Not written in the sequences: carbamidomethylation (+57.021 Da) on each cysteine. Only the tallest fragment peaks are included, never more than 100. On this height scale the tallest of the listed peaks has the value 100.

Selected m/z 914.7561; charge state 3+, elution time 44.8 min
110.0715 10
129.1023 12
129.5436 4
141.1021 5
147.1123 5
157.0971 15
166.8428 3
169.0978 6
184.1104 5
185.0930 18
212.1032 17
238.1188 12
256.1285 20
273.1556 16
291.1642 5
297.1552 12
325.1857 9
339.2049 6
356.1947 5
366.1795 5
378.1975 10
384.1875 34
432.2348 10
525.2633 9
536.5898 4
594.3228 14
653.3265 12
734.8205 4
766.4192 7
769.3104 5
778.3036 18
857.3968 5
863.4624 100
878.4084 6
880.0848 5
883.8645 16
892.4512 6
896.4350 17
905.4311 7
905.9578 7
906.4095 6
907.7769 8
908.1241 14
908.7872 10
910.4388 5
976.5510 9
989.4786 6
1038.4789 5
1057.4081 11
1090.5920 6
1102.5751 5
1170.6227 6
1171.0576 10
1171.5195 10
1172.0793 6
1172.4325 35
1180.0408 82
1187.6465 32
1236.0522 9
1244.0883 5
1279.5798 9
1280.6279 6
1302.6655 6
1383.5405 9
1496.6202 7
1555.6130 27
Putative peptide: SPAQPADREEEDDDPNLPIQFSGSK (99%)
Molecular formula: C115H176N32O46; Calculated mass: 2741.2416 Da; Precursor mass error: +1.8 ppm; Matched intensity: 72%; Bond coverage: 15 of 24; Protein match: Ubiquinol-cytochrome c reductase complex assembly factor 4 (Uqcc4, Q6RUT7); Protein positions: 34-58; Protein's organism: Mus musculus; Neutral mass: 2741.246 Da; Residues whose order the peaks leave open: S1-P2, P5-D7, R8-D13, G23-S24
Identified fragments:
  147.11 y1
  291.16 y3
  378.20 y4
  525.26 y5
  653.33 y6
  766.42 y7
  863.46 y8
  432.23 y8++
  976.55 y9
  1090.59 y10
  1187.65 y11
  594.32 y11++
  1302.67 y12
  1038.48 y18++
  1180.04 y21++
  1244.09 y22++
  1279.58 y23++
  185.09 b2
  256.13 b3
  384.19 b4
  1555.61 b14
  778.30 b14++
  883.86 b16++
  129.10 y1-H2O
  273.16 y3-H2O
  1170.62 y11-NH3
  1171.52 y21-NH3++
  238.12 b3-H2O
  366.18 b4-H2O
  769.31 b14-H2O++
  157.10 a2
  356.19 a4
  141.10 internal PA-CO
  169.10 internal PA
  212.10 internal PN
  297.16 internal PAQ
  325.19 internal PNL
  339.20 internal PIQ

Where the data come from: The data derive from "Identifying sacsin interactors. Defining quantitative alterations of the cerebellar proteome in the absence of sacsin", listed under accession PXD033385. Organisms in this study: Homo sapiens and Mus musculus. The study asks what sacsin, the protein lost in the neurodegenerative ataxia ARSACS, does in neurons. Endogenous sacsin was immunoprecipitated from SH-SY5Y cells differentiated into neurons, with SACS knockout cells as the negative control, to find its interactors. Label-free proteomics compared cerebella of 5-month-old Sacs knockout and wild-type mice (3 each, each injected twice). Experimental condition: strain: C57BL/6; material: cerebellum; genotype: Sacs knockout; extract: whole tissue lysate (8 M urea); method: Orbitrap Exploris 480. Cleaved with trypsin. Peptide fragmentation: HCD.